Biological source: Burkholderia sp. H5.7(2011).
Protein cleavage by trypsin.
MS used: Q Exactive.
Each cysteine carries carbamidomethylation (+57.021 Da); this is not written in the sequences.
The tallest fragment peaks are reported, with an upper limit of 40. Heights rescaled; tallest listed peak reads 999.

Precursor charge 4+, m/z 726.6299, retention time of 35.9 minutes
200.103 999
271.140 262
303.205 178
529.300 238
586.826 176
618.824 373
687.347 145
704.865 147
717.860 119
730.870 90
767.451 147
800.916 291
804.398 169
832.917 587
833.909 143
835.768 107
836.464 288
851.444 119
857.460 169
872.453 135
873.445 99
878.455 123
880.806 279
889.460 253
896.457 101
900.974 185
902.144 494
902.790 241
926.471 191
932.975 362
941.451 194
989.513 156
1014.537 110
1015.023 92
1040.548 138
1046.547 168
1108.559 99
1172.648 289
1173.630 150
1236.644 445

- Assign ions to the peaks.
  200.103 -> b2; 832.917 -> y15^2; 902.144 -> y25^3; 1236.644 -> y11; 618.824 -> y11^2; 932.975 -> y17^2; 800.916 -> y15-CH4SO^2; 1172.648 -> y11-CH4SO; 271.140 -> b3; 889.460 -> y16^2; 529.300 -> y5; 941.451 -> y8; 926.471 -> b9; 900.974 -> y17-CH4SO^2; 303.205 -> y3; 586.826 -> y11-CH4SO^2; 804.398 -> y7; 857.460 -> y16-CH4SO^2; 1046.547 -> y19^2; 989.513 -> y18^2; 687.347 -> y12^2; 878.455 -> y24^3; 1014.537 -> y19-CH4SO^2; 835.768 -> y23^3; 730.870 -> y13^2

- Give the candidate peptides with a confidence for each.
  {"AQAQGDKLNLSLGFSHPVVHQM[Oxidation]PEGVK": 0.99}

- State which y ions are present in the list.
  y3, y5, y7, y8, y11, y12, y13, y15, y16, y17, y18, y19, y23, y24 and y25.

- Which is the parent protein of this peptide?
  Large ribosomal subunit protein uL6 (rplF, A0AA88Z7M0, Burkholderia cepacia), residues 95 to 121; number of other genes with the same peptide: 1.

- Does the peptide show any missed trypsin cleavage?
  After K7; 1 in total.

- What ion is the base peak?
  The ion observed at m/z 200.103 is b2. It represents the first 2 residues (AQ), charge 1+.